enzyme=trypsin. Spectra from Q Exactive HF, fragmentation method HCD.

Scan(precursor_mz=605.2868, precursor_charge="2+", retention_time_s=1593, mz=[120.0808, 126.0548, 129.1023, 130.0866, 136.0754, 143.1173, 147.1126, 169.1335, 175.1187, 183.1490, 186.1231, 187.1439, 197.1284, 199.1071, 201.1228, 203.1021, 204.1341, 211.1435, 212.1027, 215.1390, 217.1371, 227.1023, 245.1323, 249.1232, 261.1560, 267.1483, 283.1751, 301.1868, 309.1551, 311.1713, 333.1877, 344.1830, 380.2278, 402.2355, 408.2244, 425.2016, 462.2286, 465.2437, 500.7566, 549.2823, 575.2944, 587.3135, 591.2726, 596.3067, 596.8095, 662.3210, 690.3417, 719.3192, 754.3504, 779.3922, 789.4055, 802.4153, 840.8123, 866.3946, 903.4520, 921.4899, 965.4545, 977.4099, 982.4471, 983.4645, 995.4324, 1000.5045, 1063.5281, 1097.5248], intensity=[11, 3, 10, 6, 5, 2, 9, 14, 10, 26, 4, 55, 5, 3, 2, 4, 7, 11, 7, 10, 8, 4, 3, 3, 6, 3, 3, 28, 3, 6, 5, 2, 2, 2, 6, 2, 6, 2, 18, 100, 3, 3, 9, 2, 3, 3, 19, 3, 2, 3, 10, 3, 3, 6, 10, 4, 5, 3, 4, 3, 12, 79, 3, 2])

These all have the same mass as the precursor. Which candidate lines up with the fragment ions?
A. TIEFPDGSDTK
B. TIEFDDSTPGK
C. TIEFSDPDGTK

The answer is B, TIEFDDSTPGK.

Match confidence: high
Assigned peaks: 147.1126 [y1]; 204.1341 [y2]; 301.1868 [y3]; 402.2355 [y4]; 719.3192 [y7]; 866.3946 [y8]; 995.4324 [y9]; 215.1390 [b2]; 344.1830 [b3]; 129.1023 [y1-H2O]; 130.0866 [y1-NH3]; 186.1231 [y2-H2O]; 283.1751 [y3-H2O]; 197.1284 [b2-H2O]; 187.1439 [a2]; 120.0808 [immonium F]